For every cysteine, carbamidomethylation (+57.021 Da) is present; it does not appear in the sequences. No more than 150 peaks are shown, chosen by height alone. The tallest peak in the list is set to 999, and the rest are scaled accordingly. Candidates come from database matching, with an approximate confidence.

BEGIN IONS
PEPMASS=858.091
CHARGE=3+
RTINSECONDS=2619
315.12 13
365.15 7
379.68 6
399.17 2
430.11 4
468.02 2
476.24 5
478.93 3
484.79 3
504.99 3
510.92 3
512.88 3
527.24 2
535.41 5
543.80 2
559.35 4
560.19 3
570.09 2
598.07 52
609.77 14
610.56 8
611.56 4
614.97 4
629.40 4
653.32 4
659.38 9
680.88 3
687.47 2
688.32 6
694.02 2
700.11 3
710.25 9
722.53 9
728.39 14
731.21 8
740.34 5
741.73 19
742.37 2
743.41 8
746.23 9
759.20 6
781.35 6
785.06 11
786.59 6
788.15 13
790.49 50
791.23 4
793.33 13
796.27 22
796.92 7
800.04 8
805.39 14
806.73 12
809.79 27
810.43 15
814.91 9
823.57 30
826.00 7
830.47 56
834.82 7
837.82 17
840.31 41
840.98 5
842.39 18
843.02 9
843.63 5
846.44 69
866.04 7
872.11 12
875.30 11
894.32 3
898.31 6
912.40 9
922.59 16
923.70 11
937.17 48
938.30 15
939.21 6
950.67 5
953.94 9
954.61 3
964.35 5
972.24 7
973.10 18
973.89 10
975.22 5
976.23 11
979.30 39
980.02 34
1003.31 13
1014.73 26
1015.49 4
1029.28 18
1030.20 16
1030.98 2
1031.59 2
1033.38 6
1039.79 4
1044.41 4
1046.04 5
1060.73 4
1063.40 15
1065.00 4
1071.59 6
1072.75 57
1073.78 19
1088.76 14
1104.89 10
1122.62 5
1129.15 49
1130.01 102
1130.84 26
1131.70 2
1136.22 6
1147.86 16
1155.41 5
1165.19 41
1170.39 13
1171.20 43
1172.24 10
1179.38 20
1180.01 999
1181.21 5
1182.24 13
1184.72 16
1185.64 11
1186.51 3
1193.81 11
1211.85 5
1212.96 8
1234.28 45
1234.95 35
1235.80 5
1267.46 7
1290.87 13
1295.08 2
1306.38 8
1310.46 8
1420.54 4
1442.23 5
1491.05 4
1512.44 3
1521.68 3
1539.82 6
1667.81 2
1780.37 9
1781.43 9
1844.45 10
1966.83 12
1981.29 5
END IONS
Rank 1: NVTDNALLLEAISGYDAKDSTSM[Oxidation]K
Confidence: 90%
Alternative assignments: none
Mods: oxidation on M23; Formula: C108H178N28O42S; Calculated monoisotopic mass: 2571.2374 Da; Share of listed intensity explained: 43%; Protein match: Glutamyl-tRNA(Gln) amidotransferase subunit A (gatA, A0A2T5IMB0)
Labelled peaks: 809.79 -> y(15)^2+, 823.57 -> b(8)-18, 979.30 -> y(18)^2+, 1130.01 -> y(21)^2+, 1171.20 -> y(22)-18^2+, 1180.01 -> y(22)^2+

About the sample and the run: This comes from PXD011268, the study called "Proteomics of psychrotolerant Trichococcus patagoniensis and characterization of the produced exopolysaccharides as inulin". Biological source: Trichococcus patagoniensis. enzyme=trypsin. Run on LTQ Orbitrap, fragmented with CID. Fragment tolerance: 0.5 m/z.